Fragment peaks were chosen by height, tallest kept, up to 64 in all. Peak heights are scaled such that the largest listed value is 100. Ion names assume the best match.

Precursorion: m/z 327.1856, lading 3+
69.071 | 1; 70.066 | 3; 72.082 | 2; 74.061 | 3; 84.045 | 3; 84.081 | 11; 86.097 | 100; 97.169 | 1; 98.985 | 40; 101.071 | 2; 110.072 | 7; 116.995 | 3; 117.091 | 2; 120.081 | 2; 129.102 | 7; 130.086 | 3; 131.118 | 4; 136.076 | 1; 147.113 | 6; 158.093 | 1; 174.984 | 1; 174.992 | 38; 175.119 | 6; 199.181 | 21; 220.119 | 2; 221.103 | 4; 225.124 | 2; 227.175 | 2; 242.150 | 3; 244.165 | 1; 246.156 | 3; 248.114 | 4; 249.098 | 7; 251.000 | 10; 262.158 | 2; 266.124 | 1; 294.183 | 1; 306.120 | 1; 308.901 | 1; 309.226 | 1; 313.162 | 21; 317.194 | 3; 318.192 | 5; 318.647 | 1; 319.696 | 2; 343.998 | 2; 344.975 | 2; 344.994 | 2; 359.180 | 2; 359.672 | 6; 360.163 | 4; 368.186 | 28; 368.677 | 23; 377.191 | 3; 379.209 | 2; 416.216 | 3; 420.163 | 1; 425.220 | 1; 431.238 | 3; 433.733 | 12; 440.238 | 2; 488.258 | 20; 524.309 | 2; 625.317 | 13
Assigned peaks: 84.045 is imm Q-NH3, 86.097 is imm L/I, 101.071 is imm Q, 110.072 is imm H, 158.093 is y1-NH3, 175.119 is y1, 199.181 is a2, 227.175 is b2, 242.150 is internal IQ, 246.156 is y2, 266.124 is internal QH, 313.162 is y6^2, 317.194 is y3, 368.677 is y7-NH3^2, 377.191 is y7^2, 379.209 is internal IQH, 425.220 is y8-NH3^2, 431.238 is y4, 433.733 is y8^2, 488.258 is y5, 625.317 is y6
Assignment: LIQHGNAAR [confident, 99%]
Formula: C41H70N16O12; Precursor error: -1.0 ppm; Share of listed intensity explained: 52%; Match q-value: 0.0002; From protein: Kinesin-like protein Klp10A (Klp10A, Q960Z0); Observed mass: 978.535 Da; Residues the ladder does not order: none

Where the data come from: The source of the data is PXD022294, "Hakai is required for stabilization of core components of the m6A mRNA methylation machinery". Sample source (organism): Drosophila melanogaster. The sample: strain: S2R+; material: cells; genotype: control knockdown (lacZ dsRNA). The peptides come from proteins digested with trypsin. Spectra were recorded on Q Exactive Plus using HCD fragmentation.